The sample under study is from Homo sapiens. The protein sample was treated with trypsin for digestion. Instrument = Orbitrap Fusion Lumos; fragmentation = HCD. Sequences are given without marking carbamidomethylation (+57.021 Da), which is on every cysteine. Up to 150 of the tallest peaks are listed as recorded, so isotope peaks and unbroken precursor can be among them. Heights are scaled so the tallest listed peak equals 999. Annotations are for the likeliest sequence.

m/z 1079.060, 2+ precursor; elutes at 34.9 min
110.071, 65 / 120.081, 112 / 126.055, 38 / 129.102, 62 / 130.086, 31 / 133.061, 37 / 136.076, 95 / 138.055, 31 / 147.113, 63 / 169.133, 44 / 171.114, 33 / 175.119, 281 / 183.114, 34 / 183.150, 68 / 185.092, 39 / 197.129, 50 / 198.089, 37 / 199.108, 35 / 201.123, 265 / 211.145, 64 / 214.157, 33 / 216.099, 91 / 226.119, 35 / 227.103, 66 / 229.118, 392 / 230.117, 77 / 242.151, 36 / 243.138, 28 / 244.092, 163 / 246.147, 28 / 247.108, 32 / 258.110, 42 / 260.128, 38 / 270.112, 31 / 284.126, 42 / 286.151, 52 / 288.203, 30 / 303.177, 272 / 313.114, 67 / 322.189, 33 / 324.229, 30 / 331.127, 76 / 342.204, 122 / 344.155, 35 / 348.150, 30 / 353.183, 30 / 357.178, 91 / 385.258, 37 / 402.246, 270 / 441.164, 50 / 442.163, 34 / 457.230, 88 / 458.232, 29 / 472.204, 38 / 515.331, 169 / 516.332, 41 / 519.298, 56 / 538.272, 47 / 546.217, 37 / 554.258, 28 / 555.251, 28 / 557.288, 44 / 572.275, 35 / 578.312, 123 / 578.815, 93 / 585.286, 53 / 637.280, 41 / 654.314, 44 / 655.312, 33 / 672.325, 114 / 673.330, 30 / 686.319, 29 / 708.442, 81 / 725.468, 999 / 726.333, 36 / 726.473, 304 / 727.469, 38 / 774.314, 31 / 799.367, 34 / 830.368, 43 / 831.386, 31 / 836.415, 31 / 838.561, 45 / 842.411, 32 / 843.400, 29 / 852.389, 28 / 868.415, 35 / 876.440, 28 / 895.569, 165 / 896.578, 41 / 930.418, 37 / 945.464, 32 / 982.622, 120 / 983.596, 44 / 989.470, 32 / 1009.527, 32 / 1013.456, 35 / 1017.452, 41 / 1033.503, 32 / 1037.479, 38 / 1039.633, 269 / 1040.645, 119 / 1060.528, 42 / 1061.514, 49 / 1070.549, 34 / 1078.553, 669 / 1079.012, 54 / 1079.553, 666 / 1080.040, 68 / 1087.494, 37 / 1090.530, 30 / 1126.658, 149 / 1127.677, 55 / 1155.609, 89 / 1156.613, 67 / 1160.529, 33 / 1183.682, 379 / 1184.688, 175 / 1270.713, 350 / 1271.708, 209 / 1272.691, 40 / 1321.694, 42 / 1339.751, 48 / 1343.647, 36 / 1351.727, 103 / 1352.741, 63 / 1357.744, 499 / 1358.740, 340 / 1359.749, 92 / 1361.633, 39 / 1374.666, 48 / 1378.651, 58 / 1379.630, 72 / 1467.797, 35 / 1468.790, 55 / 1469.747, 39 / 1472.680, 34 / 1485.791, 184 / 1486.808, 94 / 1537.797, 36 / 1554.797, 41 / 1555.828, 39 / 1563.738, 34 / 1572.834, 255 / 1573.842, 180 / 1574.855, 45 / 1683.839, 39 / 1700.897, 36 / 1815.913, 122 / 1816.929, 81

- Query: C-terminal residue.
  Arginine, symbol R.

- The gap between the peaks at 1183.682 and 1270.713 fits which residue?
  For a gap of 87.031, the match is serine (S), with residue mass 87.032.

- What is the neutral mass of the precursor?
  2156.105 Da, found by subtracting 1.00728 from the m/z and multiplying the difference by 2.

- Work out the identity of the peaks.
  [(171.114, "internal-GL"), (175.119, "y1+"), (183.150, "internal-LP-CO"), (198.089, "internal-QS-H2O"), (201.123, "a2+"), (211.145, "internal-LP"), (216.099, "internal-QS"), (229.118, "b2+"), (244.092, "internal-DQ"), (286.151, "y2-NH3+"), (303.177, "y2+"), (313.114, "internal-DQS-H2O"), (324.229, "internal-LPL"), (331.127, "internal-DQS"), (342.204, "b3+"), (344.155, "internal-QSQ"), (357.178, "internal-IDQ"), (402.246, "y3+"), (457.230, "b4+"), (458.232, "b4+ iso1"), (515.331, "y4+"), (516.332, "y4+ iso1"), (585.286, "b5+"), (654.314, "b6-H2O+"), (655.312, "b6-H2O+ iso1"), (672.325, "b6+"), (673.330, "b6+ iso1"), (708.442, "y6-NH3+"), (725.468, "y6+"), (726.473, "y6+ iso1"), (895.569, "y8+"), (896.578, "y8+ iso1"), (1013.456, "b10-H2O+"), (1039.633, "y10+"), (1040.645, "y10+ iso1"), (1070.549, "prec-NH3++"), (1126.658, "y11+"), (1183.682, "y12+"), (1184.688, "y12+ iso1"), (1270.713, "y13+"), (1271.708, "y13+ iso1"), (1357.744, "y14+"), (1358.740, "y14+ iso1"), (1359.749, "y14+ iso2"), (1467.797, "y15-H2O+"), (1468.790, "y15-NH3+"), (1485.791, "y15+"), (1572.834, "y16+"), (1573.842, "y16+ iso1"), (1574.855, "y16+ iso2"), (1700.897, "y17+"), (1815.913, "y18+"), (1816.929, "y18+ iso1")]

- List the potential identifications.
  #1 DLIDQSQSSGSGSGLPLLVQR: 0.99